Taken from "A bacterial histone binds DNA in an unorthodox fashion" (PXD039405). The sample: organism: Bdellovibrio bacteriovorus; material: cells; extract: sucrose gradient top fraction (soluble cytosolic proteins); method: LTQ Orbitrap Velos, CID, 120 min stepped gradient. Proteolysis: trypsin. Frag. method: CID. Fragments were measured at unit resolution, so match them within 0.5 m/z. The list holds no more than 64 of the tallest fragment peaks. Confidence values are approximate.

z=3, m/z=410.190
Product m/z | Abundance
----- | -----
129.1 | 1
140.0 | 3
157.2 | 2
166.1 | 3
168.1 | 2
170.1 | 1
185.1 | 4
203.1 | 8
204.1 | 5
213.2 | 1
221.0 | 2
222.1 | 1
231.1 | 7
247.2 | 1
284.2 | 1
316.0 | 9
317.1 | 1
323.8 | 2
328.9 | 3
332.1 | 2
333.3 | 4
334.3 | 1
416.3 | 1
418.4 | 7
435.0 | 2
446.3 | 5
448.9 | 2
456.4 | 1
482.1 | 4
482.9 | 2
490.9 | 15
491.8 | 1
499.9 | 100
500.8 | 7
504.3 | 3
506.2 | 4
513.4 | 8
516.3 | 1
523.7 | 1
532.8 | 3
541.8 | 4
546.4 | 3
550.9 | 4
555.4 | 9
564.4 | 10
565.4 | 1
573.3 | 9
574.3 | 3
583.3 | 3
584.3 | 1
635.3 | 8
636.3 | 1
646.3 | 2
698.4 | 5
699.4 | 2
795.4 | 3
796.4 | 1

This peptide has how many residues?
Number of residues: 10.

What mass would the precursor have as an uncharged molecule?
Neutral mass: 1227.548 Da; formula: (m/z − 1.00728) × 3.

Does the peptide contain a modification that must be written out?
No modification to report.

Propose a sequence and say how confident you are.
TEYHDHLEGK, 99%

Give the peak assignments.
499.9,y8++
490.9,y8-H2O++
564.4,y9++
555.4,y9-H2O++
203.1,a2
513.4,b8++
418.4,y7++
231.1,b2
698.4,y6
446.3,y4
541.8,b9++
333.3,y3
583.3,y5
504.3,b8-H2O++
532.8,b9-H2O++
448.9,b7++
646.3,b5
699.4,y6 isotope
584.3,y5 isotope

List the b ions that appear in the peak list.
b2, b5, b7, b8 and b9.

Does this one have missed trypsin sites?
Missed sites: 0.

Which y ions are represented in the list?
y3, y4, y5, y6, y7, y8 and y9.

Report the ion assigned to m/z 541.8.
The peak at m/z 541.8 is assigned to b9++, which represents the first 9 residues (TEYHDHLEG), charge 2+.